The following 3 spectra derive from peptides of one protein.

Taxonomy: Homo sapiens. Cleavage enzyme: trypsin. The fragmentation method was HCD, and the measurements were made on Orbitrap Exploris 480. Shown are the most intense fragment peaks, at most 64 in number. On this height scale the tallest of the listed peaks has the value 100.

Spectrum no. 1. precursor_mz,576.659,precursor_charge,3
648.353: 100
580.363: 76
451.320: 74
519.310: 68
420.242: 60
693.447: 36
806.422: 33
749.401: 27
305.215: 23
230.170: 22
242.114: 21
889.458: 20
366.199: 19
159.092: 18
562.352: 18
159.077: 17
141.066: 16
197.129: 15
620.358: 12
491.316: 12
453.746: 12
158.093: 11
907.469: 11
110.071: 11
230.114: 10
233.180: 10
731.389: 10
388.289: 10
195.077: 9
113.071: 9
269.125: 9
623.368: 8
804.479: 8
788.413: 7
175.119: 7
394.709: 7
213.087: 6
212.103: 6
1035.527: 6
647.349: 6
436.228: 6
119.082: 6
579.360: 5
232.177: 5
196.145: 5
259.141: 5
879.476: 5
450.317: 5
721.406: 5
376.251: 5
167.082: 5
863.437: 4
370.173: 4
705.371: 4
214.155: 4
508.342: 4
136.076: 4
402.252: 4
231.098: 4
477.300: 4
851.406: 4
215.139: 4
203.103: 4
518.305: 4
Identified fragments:
mz,ion
451.320,y1
580.363,y2
693.447,y3
420.242,b1
519.310,b2
648.353,b3
749.401,b4
806.422,b5
907.469,b6
1035.527,b7
562.352,y2-H2O
804.479,y4-NH3
402.252,y4-H2O++
731.389,b4-H2O
788.413,b5-H2O
889.458,b6-H2O
491.316,a2
620.358,a3
721.406,a4
879.476,a6
141.066,int(TG-H2O)
159.077,int(TG)
203.103,int(ET-CO)
212.103,int(TQ-H2O)
213.087,int(ET-H2O)
230.114,int(TQ)
231.098,int(ET)
305.215,tag ion
Best match: [TMTpro]-DVETGTQLEK[TMTpro]
How sure: very strong, 99%
Also possible: nothing close

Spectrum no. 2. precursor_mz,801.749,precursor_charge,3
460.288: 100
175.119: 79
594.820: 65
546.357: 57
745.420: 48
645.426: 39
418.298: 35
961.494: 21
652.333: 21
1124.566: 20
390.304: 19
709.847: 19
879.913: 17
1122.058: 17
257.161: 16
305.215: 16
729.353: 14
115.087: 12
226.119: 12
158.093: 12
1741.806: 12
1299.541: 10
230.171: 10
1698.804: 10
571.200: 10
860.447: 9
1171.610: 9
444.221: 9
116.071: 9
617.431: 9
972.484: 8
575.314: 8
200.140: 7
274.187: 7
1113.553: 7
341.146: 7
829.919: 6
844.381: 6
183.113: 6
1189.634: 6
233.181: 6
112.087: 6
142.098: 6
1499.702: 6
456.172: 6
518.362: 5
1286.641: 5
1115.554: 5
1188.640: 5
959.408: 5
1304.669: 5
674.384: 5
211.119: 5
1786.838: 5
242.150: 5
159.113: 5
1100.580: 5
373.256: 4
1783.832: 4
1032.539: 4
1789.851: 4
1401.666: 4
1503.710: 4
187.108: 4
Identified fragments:
mz,ion
175.119,y1
274.187,y2
373.256,y3
460.288,y4
575.314,y5
674.384,y6
745.420,y7
860.447,y8
961.494,y9
1188.640,y11
594.820,y11++
652.333,y12++
709.847,y13++
879.913,y16++
418.298,b1
546.357,b2
645.426,b3
829.919,b12++
972.484,b15++
158.093,y1-NH3
257.161,y2-NH3
1171.610,y11-NH3
1401.666,y13-NH3
1741.806,y16-NH3
390.304,a1
518.362,a2
617.431,a3
159.113,int(SV-CO)
187.108,int(SV)
226.119,int(PQ)
341.146,int(PQD)
444.221,int(DART)
456.172,int(PQDD)
571.200,int(PQDDD)
112.087,imm(R-NH3)
305.215,tag ion
1189.634,y11 M+1
Best match: [TMTpro]-IQVPQDDDARTDAVDSVVR
How sure: very strong, 99%
Also possible: nothing close

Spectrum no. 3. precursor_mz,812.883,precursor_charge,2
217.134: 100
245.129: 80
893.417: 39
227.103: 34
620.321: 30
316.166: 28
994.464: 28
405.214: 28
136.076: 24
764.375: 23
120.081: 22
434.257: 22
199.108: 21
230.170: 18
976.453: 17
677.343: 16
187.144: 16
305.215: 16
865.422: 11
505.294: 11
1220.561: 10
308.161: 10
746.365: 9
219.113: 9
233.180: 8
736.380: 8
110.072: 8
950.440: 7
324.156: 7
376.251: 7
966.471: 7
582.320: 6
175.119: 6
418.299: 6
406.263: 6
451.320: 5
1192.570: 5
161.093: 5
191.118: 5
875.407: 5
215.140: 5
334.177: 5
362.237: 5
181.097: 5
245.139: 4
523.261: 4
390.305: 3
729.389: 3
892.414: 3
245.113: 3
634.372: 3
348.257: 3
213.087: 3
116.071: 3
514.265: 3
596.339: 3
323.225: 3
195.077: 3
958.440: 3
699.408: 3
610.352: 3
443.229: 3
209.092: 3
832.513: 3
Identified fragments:
mz,ion
161.093,y2
308.161,y3
405.214,y4
434.257,b1
505.294,b2
620.321,b3
677.343,b4
764.375,b5
893.417,b6
994.464,b7
1220.561,b9
746.365,b5-H2O
875.407,b6-H2O
976.453,b7-H2O
406.263,a1
736.380,a5
865.422,a6
966.471,a7
1192.570,a9
316.166,int(PFA)
324.156,int(PEP)
120.081,imm(F)
305.215,tag ion
Best match: [TMTpro]-EADGSETPEPFAA
How sure: very strong, 99%
Also possible: nothing close

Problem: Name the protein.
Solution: Staphylococcal nuclease domain-containing protein 1 (SND1, Q7KZF4).

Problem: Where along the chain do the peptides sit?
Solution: EADGSETPEPFAA (234-246), DVETGTQLEK (700-709), IQVPQDDDARTDAVDSVVR (801-819).

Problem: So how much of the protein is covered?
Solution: A total of 42 of 910 residues (5%).